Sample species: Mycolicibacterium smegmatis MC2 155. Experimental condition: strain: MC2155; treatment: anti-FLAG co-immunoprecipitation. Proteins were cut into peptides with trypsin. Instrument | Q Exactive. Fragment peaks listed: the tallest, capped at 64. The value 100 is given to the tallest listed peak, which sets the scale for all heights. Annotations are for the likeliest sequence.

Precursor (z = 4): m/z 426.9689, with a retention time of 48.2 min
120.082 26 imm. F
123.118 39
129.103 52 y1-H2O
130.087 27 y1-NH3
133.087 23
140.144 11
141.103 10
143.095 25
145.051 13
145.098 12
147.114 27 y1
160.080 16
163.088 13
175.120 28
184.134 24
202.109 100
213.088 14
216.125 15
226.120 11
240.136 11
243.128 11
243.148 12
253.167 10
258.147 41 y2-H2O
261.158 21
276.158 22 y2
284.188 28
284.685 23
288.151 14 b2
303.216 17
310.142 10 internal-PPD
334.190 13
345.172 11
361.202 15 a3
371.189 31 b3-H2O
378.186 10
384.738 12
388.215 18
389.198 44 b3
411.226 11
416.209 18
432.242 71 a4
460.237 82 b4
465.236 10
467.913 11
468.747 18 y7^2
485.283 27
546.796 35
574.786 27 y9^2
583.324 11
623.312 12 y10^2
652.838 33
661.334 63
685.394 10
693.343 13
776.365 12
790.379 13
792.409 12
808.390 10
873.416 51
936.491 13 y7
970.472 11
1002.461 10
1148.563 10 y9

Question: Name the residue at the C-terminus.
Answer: K (lysine).

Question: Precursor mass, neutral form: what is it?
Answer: 1703.846 Da = 4 × (m/z − 1.00728).

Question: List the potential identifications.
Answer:
* RMTAPPDLREFDEK, very strong, 99%